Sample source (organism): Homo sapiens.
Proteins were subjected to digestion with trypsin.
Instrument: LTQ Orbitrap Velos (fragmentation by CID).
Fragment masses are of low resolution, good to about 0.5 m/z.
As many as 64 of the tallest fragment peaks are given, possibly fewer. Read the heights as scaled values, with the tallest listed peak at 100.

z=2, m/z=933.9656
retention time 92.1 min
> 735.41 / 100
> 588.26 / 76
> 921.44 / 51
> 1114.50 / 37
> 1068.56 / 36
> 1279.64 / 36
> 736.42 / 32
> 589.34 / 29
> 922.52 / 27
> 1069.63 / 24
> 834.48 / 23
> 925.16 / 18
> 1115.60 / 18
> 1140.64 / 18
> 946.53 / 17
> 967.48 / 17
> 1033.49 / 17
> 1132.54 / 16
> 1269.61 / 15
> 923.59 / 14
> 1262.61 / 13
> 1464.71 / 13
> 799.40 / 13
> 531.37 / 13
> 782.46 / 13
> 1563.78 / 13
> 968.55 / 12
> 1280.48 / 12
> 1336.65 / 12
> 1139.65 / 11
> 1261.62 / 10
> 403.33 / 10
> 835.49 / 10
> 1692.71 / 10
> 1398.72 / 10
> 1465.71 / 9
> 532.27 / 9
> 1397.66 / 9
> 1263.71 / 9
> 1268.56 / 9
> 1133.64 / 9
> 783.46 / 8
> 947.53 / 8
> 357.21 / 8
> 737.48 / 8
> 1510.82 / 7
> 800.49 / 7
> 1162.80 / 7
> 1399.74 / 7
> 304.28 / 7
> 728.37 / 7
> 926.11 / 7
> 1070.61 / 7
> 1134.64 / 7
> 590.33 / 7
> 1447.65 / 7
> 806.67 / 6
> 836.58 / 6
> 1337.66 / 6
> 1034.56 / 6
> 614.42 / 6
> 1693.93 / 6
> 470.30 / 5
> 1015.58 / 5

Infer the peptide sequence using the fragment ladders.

Precursor at m/z 933.9656 and 2+, hence neutral mass 1865.917 Da.

y series, C-terminal residue first, counted from water plus a proton (19.018):
y2 304.28: +285.26 = a gap (could be E + R, or V + W, in either order)
y3 403.33: +99.05 = V
y4 531.37: +128.04 = K/Q
y5 588.26: +56.89 = G
y6 735.41: +147.15 = F
y7 834.48: +99.07 = V
y8 921.44: +86.96 = S
y9 1068.56: +147.12 = F
y10 1139.65: +71.09 = A
y11 1268.56: +128.91 = E
y12 1397.66: +129.10 = E
y13 1510.82: +113.16 = L/I
From the final y ion to the full peptide (MH+): 356.10 = a stretch of undetermined residues

b ions, from the N-terminus, starting at a proton (1.007):
b? 357.21: +356.20 = a stretch of undetermined residues
b? 470.30: +113.09 = L/I
b? 728.37: +258.07 = possibly E + E
b? 799.40: +71.03 = A
b? 946.53: +147.13 = F
b? 1033.49: +86.96 = S
b? 1132.54: +99.05 = V
b? 1279.64: +147.10 = F
b? 1336.65: +57.01 = G
b? 1464.71: +128.06 = K/Q
b? 1563.78: +99.07 = V
b? 1692.71: +128.93 = E
Subtract the last b ion from the whole peptide (MH+, less water): 156.20 = R

These steps get as far as <356.20>LEEAFSVFG(K/Q)VER, leaving the gaps open. Any L could be I.

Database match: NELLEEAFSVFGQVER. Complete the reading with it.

356.20: NEL, 356.170 by calculation
Total: 1865.916 Da calculated, 1865.917 Da from the precursor.

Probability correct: 0.99
Fragment annotation: y2 304.28 | y3 403.33 | y4 531.37 | y5 588.26 | y6 735.41 | y7 834.48 | y8 921.44 | y9 1068.56 | y10 1139.65 | y11 1268.56 | y12 1397.66 | y13 1510.82 | b3 357.21 | b4 470.30 | b6 728.37 | b7 799.40 | b8 946.53 | b9 1033.49 | b10 1132.54 | b11 1279.64 | b12 1336.65 | b13 1464.71 | b14 1563.78 | b15 1692.71 | b7-NH3 782.46 | b9-H2O 1015.58 | b10-H2O 1114.50 | b11-H2O 1261.62 | b11-NH3 1262.61 | b13-NH3 1447.65 | prec-H2O++ 925.16 | y5 iso1 589.34 | y6 iso1 736.42 | b7-NH3 iso1 783.46 | b7 iso1 800.49 | y7 iso1 835.49 | y8 iso1 922.52 | b8 iso1 947.53 | b9 iso1 1034.56 | y9 iso1 1069.63 | b10-H2O iso1 1115.60 | b10 iso1 1133.64 | b11-NH3 iso1 1263.71 | b11 iso1 1280.48 | b12 iso1 1337.66 | y12 iso1 1398.72 | b13 iso1 1465.71